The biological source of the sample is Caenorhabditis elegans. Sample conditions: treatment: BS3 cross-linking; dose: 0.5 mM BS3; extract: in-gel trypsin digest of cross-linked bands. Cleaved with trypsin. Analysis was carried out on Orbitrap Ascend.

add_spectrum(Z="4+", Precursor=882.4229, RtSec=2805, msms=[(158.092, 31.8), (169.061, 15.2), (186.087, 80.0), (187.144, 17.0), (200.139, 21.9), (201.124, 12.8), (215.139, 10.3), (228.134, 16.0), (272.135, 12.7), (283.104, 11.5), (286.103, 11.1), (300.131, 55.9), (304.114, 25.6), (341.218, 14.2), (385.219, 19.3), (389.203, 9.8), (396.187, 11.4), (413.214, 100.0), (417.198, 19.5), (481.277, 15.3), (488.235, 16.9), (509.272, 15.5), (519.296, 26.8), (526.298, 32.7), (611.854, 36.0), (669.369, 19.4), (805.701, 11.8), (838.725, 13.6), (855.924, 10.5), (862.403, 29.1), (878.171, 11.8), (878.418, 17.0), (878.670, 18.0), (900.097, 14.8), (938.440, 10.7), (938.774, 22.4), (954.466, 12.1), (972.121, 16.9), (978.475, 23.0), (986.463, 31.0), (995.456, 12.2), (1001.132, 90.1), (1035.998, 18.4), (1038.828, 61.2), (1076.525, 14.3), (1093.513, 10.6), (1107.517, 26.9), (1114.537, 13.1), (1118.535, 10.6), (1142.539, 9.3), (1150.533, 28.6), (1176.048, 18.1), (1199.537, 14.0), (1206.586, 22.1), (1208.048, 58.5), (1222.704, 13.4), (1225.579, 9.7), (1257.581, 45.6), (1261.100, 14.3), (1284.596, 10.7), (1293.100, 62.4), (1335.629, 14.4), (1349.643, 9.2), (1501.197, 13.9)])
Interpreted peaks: 519.296 = y10++ | 1222.704 = y11+ | 611.854 = y11++ | 669.369 = y12++ | 855.924 = y15++ | 986.463 = y17++ | 1035.998 = y18++ | 1093.513 = y19++ | 1150.533 = y20++ | 1208.048 = y21++ | 805.701 = y21+++ | 1257.581 = y22++ | 838.725 = y22+++ | 1293.100 = y23++ | 862.403 = y23+++ | 1349.643 = y24++ | 900.097 = y24+++ | 938.440 = y25+++ | 972.121 = y26+++ | 1501.197 = y27++ | 1001.132 = y27+++ | 1038.828 = y28+++ | 1076.525 = y29+++ | 1114.537 = y30+++ | 186.087 = b2+ | 300.131 = b3+ | 413.214 = b4+ | 526.298 = b5+ | 995.456 = b27+++ | 385.219 = y7-NH3++ | 954.466 = y17-CH4SO++ | 1118.535 = y20-CH4SO++ | 1176.048 = y21-CH4SO++ | 1199.537 = y21-NH3++ | 1225.579 = y22-CH4SO++ | 1261.100 = y23-CH4SO++ | 1284.596 = y23-NH3++ | 169.061 = b2-NH3+ | 283.104 = b3-NH3+ | 396.187 = b4-NH3+ | 509.272 = b5-NH3+ | 158.092 = a2+ | 272.135 = a3+ | 878.171 = prec-NH3++++ | 200.139 = NL-CO internal | 201.124 = IS internal | 228.134 = NL internal | 286.103 = STD-H2O internal | 304.114 = STD internal | 341.218 = NLI internal | 417.198 = ISTD internal | 878.418 = prec-NH3++++ 13C | 878.670 = prec-NH3++++ 13C2 | 938.774 = y25+++ 13C
Interpretation: NANLISTDIAVDNDVNM[+15.9949]EEDDK[+57.0215]PGPSRPATVR (0.85); else another sequence or form (0.15)
Elemental formula: C144H236N44O57S
Calculated monoisotopic mass: 3525.6642 Da
Mass error: -0.5 ppm
Intensity explained: 89%
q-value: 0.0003
Species: Caenorhabditis elegans
Residues the ladder does not order: N1-A2, N16-M17, E18-D20, P23-R27, P28-R32